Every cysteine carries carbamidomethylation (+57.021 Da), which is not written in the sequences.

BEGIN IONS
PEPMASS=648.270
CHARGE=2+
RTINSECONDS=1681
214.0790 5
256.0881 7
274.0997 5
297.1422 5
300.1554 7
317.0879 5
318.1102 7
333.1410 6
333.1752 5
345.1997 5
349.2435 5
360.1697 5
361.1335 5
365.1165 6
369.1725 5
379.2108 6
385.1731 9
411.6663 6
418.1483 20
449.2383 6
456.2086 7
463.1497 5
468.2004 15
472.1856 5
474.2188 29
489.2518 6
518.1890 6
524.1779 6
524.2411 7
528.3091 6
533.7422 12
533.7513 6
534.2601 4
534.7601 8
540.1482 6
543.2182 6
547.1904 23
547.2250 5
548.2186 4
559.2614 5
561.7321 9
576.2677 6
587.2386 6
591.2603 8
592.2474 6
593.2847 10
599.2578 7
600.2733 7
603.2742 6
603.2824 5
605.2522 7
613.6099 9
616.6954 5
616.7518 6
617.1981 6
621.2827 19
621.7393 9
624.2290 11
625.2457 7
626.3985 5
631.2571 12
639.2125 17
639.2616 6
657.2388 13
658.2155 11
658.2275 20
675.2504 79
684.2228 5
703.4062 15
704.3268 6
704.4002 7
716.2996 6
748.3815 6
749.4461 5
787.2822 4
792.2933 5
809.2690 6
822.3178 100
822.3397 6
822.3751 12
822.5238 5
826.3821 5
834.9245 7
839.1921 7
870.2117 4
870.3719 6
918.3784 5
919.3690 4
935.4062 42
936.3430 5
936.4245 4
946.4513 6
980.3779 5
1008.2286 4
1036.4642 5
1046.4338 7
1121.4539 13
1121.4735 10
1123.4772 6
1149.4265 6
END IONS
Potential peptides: {"SSGELFQEY(ph)R": "99%"}
Modified residues: phosphorylation on Y9
Elemental formula: C53H79N14O22P
Calculated monoisotopic mass: 1294.5231 Da
Intensity explained: 45%
Cleavages seen: 6 of 9
Measured neutral mass: 1294.525 Da
Termini: one end was not made by the enzyme
Residues the ladder does not order: G3-E4, Y9-R10
Identified fragments:
- 214.0790: b3-H2O
- 300.1554: internal-GEL
- 333.1410: a4
- 361.1335: b4
- 411.6663: y5 2+
- 418.1483: y2
- 456.2086: b5-H2O
- 468.2004: y6 2+
- 474.2188: b5
- 547.1904: y3
- 603.2742: b6-H2O
- 621.2827: b6
- 639.2616: precursor-H2O 2+
- 657.2388: y4-H2O
- 658.2275: y4-NH3
- 675.2504: y4
- 822.3178: y5
- 918.3784: y6-NH3
- 935.4062: y6
- 1046.4338: y7-H2O
- 1121.4735: y8

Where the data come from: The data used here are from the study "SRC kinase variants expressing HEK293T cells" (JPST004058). The sample was obtained from Homo sapiens. HEK293T cells expressing GFP-fused SRC kinase domain variants were compared with GFP-only control cells. Phosphopeptides were enriched and analysed by phosphoproteomics to study the effects of the variants. Sample details: strain: HEK293T; material: cell lysate; extract: TiO2 phosphopeptide enrichment. Proteins were subjected to digestion with trypsin.